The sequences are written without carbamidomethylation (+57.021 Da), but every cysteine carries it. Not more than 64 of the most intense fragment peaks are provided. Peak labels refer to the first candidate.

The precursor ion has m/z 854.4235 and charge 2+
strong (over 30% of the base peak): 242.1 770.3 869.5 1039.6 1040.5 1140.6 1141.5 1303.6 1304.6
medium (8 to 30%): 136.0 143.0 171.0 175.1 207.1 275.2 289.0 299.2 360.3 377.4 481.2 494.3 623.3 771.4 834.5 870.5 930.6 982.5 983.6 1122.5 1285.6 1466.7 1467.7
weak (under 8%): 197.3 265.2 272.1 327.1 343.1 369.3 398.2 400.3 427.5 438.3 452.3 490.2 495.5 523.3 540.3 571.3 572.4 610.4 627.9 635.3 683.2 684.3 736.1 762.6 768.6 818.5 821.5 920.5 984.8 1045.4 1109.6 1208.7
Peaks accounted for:
1140.6	y10
1039.6	y9
1303.6	y11
1141.5	y10 13C
869.5	y7
1040.5	y9 13C
770.3	y6
1304.6	y11 13C
242.1	b3
171.0	b2
870.5	y7 13C
175.1	y1
494.3	y4
982.5	y8
136.0	Y immonium
1466.7	y12
1467.7	y12 13C
623.3	y5
771.4	y6 13C
1122.5	y10-H2O
1285.6	y11-H2O
143.0	a2
821.5	b8-H2O
920.5	b9-H2O
272.1	y2-H2O
540.3	a5
Possible peptides:
#1 GLAYYTGIVFEGFDR, probability 0.99
Chemical formula: C81H114N18O23
Calculated mass: 1706.8304 Da
Precursor mass error: +1.2 ppm
Intensity explained: 72%
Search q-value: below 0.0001
Measured neutral mass: 1706.832 Da
Residues the ladder does not order: G1-L2, G12-D14

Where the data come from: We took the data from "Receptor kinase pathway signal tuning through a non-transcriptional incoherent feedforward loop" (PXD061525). The sample was sourced from Arabidopsis thaliana. Experimental condition: treatment: CLE45 peptide; material: roots; dose: 20 nM; time: 3 h treatment; extract: anti-GFP immunoprecipitate, gel lane 15-250 kDa. Digestion enzyme: trypsin. Data were collected on Orbitrap Fusion. Fragment masses are of low resolution, good to about 0.5 m/z.